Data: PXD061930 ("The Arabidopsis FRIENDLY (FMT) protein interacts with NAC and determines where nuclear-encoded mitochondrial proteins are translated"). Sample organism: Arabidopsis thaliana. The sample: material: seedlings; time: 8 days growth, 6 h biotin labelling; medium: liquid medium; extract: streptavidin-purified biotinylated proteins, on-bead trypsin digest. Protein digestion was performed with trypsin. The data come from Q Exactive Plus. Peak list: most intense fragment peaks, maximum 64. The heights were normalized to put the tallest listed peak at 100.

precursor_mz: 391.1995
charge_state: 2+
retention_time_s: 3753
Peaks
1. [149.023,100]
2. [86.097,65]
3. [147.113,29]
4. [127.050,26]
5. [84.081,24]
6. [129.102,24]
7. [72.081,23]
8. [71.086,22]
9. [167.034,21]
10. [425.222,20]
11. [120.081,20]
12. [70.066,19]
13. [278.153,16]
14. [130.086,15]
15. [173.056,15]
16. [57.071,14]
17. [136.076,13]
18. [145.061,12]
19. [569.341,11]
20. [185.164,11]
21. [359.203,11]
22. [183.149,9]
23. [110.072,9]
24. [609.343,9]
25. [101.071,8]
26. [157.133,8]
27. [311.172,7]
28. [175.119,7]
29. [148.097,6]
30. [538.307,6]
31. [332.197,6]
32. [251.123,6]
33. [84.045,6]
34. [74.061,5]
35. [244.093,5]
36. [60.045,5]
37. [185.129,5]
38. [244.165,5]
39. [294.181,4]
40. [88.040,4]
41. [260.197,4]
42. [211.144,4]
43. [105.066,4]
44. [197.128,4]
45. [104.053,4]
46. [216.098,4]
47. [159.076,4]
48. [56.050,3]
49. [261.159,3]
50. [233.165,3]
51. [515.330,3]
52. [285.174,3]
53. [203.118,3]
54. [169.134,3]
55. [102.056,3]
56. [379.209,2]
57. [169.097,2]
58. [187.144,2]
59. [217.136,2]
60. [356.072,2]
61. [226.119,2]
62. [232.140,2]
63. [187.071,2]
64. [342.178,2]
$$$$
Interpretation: GDAIFMK (prob. 0.99)
Molecular formula: C35H56N8O10S; Monoisotopic mass: 780.3840 Da; Explained intensity: 40%; Bond coverage: 5 of 6; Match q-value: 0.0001; Observed mass: 780.384 Da
Peaks accounted for: 86.097 [immonium L/I] | 147.113 [y1] | 84.081 [immonium K-NH3] | 129.102 [y1-H2O] | 425.222 [y3] | 120.081 [immonium F] | 278.153 [y2] | 130.086 [y1-NH3] | 173.056 [b2] | 145.061 [a2] | 609.343 [y5] | 538.307 [y4] | 332.197 [AIF internal] | 244.093 [b3] | 88.040 [immonium D] | 104.053 [immonium M] | 216.098 [a3]